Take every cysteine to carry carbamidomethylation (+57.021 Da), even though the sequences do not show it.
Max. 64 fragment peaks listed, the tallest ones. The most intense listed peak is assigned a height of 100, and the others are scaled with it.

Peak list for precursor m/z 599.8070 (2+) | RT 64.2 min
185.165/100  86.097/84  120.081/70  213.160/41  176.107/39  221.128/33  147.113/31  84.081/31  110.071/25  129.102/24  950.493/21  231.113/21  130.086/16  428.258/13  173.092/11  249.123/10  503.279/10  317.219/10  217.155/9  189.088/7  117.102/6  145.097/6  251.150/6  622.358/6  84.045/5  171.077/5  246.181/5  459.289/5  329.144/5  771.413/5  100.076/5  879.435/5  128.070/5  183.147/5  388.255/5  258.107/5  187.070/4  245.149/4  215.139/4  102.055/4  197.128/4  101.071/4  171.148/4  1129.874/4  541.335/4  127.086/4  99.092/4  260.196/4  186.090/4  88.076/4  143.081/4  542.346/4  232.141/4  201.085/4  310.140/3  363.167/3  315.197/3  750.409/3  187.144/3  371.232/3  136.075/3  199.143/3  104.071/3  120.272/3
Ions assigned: 84.045 immonium E-H2O, 84.081 immonium K-NH3, 86.097 immonium L/I, 101.071 immonium Q, 102.055 immonium E, 120.081 immonium F, 129.102 y1-H2O, 130.086 y1-NH3, 136.075 immonium Y, 147.113 y1, 221.128 a2, 231.113 b2-H2O, 249.123 b2, 260.196 y2, 329.144 int. AEQ, 363.167 int. QYA, 371.232 y3-NH3, 388.255 y3, 459.289 y4, 622.358 y5, 750.409 y6, 950.493 y8
Peptide: FTAEQYAQIK
Posterior probability: 99%
Precursor mass error: -3.0 ppm; Matched intensity: 50%; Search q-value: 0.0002; Source protein: Putative protein-lysine deacylase ABHD14B (ABHD14B, H0Z7K6); Location: 141-150; Observed mass: 1197.599 Da; Residues whose order the peaks leave open: F1-T2, A3-E4

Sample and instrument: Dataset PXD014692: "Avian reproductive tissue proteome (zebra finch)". This one is from Taeniopygia guttata. Sample details: run type: fraction series; extract: RIPA buffer protein extract, SDS-PAGE in-gel tryptic digest. Protein digestion was performed with trypsin. MS2 spectra: HCD, acquired on Q Exactive.